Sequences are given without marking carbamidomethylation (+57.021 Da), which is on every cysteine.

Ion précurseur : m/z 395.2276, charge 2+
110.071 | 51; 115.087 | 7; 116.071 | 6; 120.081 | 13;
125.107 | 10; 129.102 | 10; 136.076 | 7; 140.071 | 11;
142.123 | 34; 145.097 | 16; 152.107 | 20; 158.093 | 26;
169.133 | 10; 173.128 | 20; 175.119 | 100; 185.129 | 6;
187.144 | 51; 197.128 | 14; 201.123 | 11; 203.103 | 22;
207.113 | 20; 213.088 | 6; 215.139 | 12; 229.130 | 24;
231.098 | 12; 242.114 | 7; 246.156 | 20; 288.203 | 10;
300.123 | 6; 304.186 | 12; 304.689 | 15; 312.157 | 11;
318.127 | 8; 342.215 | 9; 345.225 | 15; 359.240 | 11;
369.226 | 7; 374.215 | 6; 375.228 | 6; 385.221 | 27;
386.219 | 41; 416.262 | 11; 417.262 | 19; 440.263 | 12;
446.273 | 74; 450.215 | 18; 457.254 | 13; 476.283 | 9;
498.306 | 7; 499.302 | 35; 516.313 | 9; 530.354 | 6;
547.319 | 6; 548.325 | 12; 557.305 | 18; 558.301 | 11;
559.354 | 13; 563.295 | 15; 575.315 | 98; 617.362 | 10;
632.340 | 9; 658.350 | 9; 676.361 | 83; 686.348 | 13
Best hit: LTESLAR [99%]
Precursor error: +1.8 ppm; Matched intensity: 54%; Backbone bonds with an ion: 6 of 6; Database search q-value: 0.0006; Protein match: Ribonuclease E (rne, P71905); Observed mass: 788.441 Da
Annotation: 158.093 (y(1)-NH3), 173.128 (int. SL-CO), 175.119 (y(1)), 185.129 (int. LA), 187.144 (a(2)), 197.128 (b(2)-H2O), 201.123 (int. SL), 203.103 (int. TE-CO), 213.088 (int. TE-H2O), 215.139 (b(2)), 229.130 (y(2)-NH3), 231.098 (int. TE), 246.156 (y(2)), 318.127 (int. TES), 342.215 (y(3)-NH3), 359.240 (y(3)), 386.219 (precursor-H2O++), 446.273 (y(4)), 557.305 (y(5)-H2O), 575.315 (y(5)), 658.350 (y(6)-H2O), 676.361 (y(6))
Likely interfering peptide: LRDIHATSIR [z=3] - 288.203 (y(2)), 385.221 (b(3)), 476.283 (y(4)), 498.306 (b(4)), 547.319 (y(5))

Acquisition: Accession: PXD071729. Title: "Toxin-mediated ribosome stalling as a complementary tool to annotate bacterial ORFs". The origin of the sample is Mycobacterium tuberculosis H37Rv. Digestion protease: trypsin. Acquired on Orbitrap Eclipse.